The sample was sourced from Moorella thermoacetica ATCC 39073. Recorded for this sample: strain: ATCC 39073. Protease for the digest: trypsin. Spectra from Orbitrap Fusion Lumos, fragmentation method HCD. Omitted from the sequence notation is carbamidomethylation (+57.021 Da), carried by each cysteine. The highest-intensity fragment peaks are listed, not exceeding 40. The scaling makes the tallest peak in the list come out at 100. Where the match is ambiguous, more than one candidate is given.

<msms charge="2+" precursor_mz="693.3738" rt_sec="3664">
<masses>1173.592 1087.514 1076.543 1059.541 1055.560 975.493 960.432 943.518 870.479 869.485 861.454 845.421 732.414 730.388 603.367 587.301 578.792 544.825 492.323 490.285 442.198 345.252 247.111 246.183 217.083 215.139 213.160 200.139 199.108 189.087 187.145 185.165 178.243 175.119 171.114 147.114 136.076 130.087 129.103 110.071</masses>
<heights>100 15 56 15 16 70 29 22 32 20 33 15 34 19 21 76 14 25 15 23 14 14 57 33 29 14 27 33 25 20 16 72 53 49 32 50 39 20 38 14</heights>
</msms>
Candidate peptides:
1. VIPTNEELMIAR, probability 0.99
PTMs: none
Elemental formula: C60H104N16O19S
Calculated mass: 1384.7384 Da
Cleavages seen: 8 of 11
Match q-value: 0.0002
Measured neutral mass: 1384.733 Da
Termini: one end was not made by the enzyme
Order not shown by the fragments: V1-I2, M9-A11
Ions assigned:
| m/z | ion |
|---|---|
| 171.11 | int PT-CO |
| 175.12 | y1 |
| 185.17 | a2 |
| 199.11 | int PT |
| 213.16 | b2 |
| 490.29 | y4 |
| 578.79 | y10-NH3(2+) |
| 587.30 | y10(2+) |
| 603.37 | y5 |
| 732.41 | y6 |
| 861.45 | y7 |
| 975.49 | y8 |
| 1076.54 | y9 |
| 1173.59 | y10 |